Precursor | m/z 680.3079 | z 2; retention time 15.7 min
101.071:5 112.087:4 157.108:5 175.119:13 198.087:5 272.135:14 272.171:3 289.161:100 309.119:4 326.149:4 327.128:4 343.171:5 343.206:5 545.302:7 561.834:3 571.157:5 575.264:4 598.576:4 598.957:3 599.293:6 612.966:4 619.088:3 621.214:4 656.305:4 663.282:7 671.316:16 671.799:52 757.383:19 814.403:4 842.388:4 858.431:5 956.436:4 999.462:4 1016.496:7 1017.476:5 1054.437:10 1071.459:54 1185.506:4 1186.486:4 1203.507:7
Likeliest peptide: RGEQQGWNDNR
Confidence in the match: very high
Mods: none | Elemental formula: C54H82N22O20 | Error: -4.6 ppm | Matched intensity: 74% | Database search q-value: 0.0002 | Protein: Intracellular hyaluronan-binding protein 4 (Habp4, Q9JKS5) | Measured neutral mass: 1358.601 Da
Identified fragments:
m/z 289.161: y2
m/z 1071.459: b9
m/z 671.799: prec-NH3^2
m/z 671.316: prec-H2O^2
m/z 272.135: y2-NH3
m/z 175.119: y1
m/z 1054.437: b9-NH3
m/z 1203.507: y10
m/z 599.293: b5
m/z 157.108: y1-H2O
m/z 101.071: imm. Q
m/z 343.171: b3
m/z 956.436: b8
m/z 842.388: b7
m/z 1185.506: b10
m/z 112.087: imm. R-NH3
m/z 326.149: b3-NH3
m/z 656.305: b6
m/z 1186.486: y10-NH3
Likely also present: QSQGTTPDTTPAR (2+), giving y3 343.206, y5 545.302, y7 757.383, y8 858.431, y10 1016.496

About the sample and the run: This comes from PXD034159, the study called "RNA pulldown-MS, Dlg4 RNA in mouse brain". Sampled organism(s): Mus musculus. Conditions of this sample: material: brain lysate; extract: RNA pulldown eluate (biotin elution). Digestion enzyme: trypsin. Instrument of acquisition: Q Exactive HF.